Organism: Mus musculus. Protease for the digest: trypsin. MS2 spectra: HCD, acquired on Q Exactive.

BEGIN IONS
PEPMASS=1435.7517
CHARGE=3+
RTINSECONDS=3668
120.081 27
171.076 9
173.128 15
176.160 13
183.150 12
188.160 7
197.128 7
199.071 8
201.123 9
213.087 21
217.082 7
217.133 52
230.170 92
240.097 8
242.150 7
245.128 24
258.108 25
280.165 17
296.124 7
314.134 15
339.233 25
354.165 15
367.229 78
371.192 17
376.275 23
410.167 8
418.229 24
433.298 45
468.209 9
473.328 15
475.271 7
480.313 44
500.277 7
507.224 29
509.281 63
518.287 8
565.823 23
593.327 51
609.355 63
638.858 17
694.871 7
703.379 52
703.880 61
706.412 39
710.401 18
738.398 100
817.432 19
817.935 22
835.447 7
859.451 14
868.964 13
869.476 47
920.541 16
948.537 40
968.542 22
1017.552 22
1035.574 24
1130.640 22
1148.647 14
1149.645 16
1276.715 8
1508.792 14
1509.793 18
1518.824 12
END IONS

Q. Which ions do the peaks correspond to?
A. 120.081 = imm F, 173.128 = int. LS-CO, 199.071 = int. DT-H2O, 201.123 = int. LS, 213.087 = int. DP, 217.082 = int. DT, 217.133 = int. PF-CO, 230.170 = whole tag, 240.097 = int. QE-H2O, 242.150 = int. LQ, 245.128 = int. PF, 258.108 = int. QE, 296.124 = int. PDT-H2O, 314.134 = int. PDT, 339.233 = a1, 367.229 = b1, 371.192 = int. LQE, 376.275 = y1, 418.229 = b5++, 433.298 = y2, 480.313 = b2, 507.224 = int. PFFD, 509.281 = b7-H2O++, 518.287 = b7++, 565.823 = b8-H2O++, 593.327 = y3, 609.355 = b3, 638.858 = b9++, 694.871 = b10-NH3++, 703.379 = b10++, 703.880 = b10++ isotope, 706.412 = y4, 710.401 = a4, 738.398 = b4, 817.432 = b12++, 817.935 = b12++ isotope, 835.447 = b5, 859.451 = b13-NH3++, 869.476 = y5, 920.541 = a6, 948.537 = b6, 968.542 = y6, 1017.552 = b7-H2O, 1035.574 = b7, 1130.640 = b8-H2O, 1148.647 = b8, 1149.645 = b8 isotope, 1276.715 = b9, 1508.792 = y11, 1509.793 = y11 isotope, 1518.824 = b11

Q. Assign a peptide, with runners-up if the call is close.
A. [TMT6plex]-HLEEPLSLQELDTSSGVLLPFFDPDTNIVYLC[Carbamidomethyl]GK[TMT6plex]
Confidence: confident, 99%
Not ruled out: none found

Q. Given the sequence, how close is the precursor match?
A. The calculated m/z is 1435.7517, so the error is 0.0 ppm.

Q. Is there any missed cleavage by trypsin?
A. Zero.

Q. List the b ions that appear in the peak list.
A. b1, b2, b3, b4, b5, b6, b7, b8, b9, b10, b11 and b12.